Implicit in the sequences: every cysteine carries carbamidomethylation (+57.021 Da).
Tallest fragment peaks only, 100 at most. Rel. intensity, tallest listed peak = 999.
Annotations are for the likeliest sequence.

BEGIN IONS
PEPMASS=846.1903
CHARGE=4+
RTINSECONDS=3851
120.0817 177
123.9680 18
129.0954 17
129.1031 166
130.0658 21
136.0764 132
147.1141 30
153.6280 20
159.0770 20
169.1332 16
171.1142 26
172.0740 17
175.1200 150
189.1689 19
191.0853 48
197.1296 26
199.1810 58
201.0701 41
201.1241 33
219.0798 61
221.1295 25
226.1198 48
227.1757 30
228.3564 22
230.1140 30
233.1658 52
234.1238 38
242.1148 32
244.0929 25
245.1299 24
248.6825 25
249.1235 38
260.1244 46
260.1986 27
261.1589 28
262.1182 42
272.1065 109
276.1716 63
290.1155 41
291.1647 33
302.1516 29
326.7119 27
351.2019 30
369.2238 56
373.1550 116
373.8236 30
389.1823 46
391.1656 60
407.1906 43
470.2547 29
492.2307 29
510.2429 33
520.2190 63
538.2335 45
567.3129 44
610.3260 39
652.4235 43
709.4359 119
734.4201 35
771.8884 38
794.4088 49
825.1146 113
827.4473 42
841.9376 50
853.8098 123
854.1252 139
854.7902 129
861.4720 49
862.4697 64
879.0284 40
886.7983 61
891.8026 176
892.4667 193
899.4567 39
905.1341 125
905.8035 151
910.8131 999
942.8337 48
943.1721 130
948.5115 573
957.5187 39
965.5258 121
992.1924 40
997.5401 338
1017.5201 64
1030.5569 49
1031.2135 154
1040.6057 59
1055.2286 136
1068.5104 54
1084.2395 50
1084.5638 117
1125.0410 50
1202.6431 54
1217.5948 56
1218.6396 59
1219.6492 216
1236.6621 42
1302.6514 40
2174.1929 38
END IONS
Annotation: y1 +R 175.1200, y15++ 965.5258, y20++ 1236.6621, y22+++ +NS 891.8026, y23+++ +G 910.8131, y24+++ +I 948.5115, y25+++ +F 997.5401, y26+++ +T 1031.2135, b2 +MS 219.0798, b3 +A 290.1155, b4 +T 391.1656, b5 +F 538.2335, b27+++ 1017.5201, b2-H2O 201.0701, b3-H2O 272.1065, b4-H2O 373.1550, b5-H2O 520.2190, a2 191.0853, a3 262.1182, a5 510.2429, int SA 159.0770, int IG 171.1142, int GN 172.0740, int IS 201.1241, int TF-CO 221.1295, int FI-CO 233.1658, int SAT-H2O 242.1148, int TF 249.1235, int SAT 260.1244, int FI 261.1589, int FK 276.1716, int SATF 407.1906, imm F 120.0817
Candidates, best first:
- MSATFIGNSTAIQELFKRISEQFTAMFRR via the M+1 peak (strong)
Molecular formula: C150H238N42O43S2 | Share of listed intensity explained: 49% | Observed mass: 3380.732 Da (M+1 peak)

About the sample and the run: This one is from Homo sapiens. enzyme=trypsin. Dissociation method: HCD.